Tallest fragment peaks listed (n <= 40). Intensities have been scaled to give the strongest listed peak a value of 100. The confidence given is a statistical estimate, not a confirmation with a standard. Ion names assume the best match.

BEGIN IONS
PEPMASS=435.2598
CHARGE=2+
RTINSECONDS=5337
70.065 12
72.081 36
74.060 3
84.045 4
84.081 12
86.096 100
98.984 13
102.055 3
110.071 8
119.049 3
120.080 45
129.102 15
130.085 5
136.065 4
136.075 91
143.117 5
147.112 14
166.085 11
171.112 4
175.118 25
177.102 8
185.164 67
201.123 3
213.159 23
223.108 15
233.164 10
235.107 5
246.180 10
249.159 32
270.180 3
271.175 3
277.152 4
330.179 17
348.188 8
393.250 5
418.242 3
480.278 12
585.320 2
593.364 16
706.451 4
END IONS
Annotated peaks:
- immonium V, 72.081
- immonium K-NH3, 84.081
- immonium L/I, 86.096
- immonium F, 120.080
- y1-H2O+, 129.102
- y1-NH3+, 130.085
- immonium Y, 136.075
- y1+, 147.112
- internal LS, 201.123
- internal SF, 235.107
- y2+, 246.180
- a2+, 249.159
- b2+, 277.152
- internal LSF-H2O, 330.179
- internal LSF, 348.188
- y3+, 393.250
- y4+, 480.278
- y5+, 593.364
- y6+, 706.451
Putative IDs: {"YLLSFVK": "99%"}
Modifications: none
Formula: C44H68N8O10
Theoretical neutral mass: 868.5058 Da
Precursor mass error: -0.9 ppm
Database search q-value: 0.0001
Source protein: Uncharacterized protein (MEDL_41533, A0A8S3T428)
Position in protein: 1056-1062
Organism: Mytilus edulis
Measured neutral mass: 868.505 Da
Residues whose order the peaks leave open: none

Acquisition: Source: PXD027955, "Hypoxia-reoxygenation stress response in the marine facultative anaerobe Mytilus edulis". The sample under study is from Mytilus edulis. Sample conditions: material: digestive gland mitochondria; extract: phosphoprotein enrichment; treatment: normoxic control. Enzyme: trypsin. Spectrometer: Q Exactive.